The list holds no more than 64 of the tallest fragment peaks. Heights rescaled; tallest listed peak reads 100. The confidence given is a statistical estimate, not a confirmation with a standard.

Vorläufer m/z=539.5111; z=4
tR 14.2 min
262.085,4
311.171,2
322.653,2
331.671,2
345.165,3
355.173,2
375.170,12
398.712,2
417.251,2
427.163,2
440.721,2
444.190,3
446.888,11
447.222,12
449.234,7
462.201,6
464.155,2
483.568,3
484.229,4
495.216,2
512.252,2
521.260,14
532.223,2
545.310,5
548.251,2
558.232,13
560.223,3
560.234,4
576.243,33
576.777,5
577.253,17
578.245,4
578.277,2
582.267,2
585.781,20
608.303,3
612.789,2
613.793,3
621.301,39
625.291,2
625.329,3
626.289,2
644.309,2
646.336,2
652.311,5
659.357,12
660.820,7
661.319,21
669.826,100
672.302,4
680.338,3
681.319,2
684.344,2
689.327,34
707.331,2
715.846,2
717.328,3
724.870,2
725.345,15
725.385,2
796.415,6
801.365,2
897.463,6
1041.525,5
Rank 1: M[Oxidation]NLSNLQPAEGSTHNQNKR 0.99
Mods: oxidation on M1
Chemical formula: C86H143N31O32S
Monoisotopic mass: 2154.0236 Da
Precursor error: -3.9 ppm
Explained intensity: 81%
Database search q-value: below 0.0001
Observed mass: 2154.015 Da
Residues the ladder does not order: M1-N2, G11-S12, N17-R19
Fragment matches: 262.085 (b2), 311.171 (b3-CH4SO), 375.170 (b3), 398.712 (y6^2), 417.251 (y3), 440.721 (y7-NH3^2), 444.190 (b4-H2O), 446.888 (y12^3), 447.222 (y12^3+i), 449.234 (y7^2), 462.201 (b4), 512.252 (y9-H2O^2), 521.260 (y9^2), 545.310 (y4), 548.251 (a5), 558.232 (b5-H2O), 576.243 (b5), 576.777 (y10-H2O^2), 585.781 (y10^2), 612.789 (y11-NH3^2), 621.301 (y11^2), 625.329 (b6-CH4SO), 659.357 (y5), 660.820 (y12-H2O^2), 661.319 (y12-NH3^2), 669.826 (y12^2), 672.302 (b6-NH3), 689.327 (b6), 725.345 (y13-NH3^2), 796.415 (y6), 897.463 (y7), 1041.525 (y9)

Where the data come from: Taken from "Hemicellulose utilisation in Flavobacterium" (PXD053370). The sample was taken from Flavobacterium sp. F52. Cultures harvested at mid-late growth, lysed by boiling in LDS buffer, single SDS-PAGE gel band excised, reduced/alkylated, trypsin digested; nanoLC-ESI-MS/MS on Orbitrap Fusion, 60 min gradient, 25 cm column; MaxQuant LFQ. Experimental condition: material: whole cells; medium: minimal A medium with glucose. enzyme=trypsin. Spectra were acquired on Orbitrap Fusion.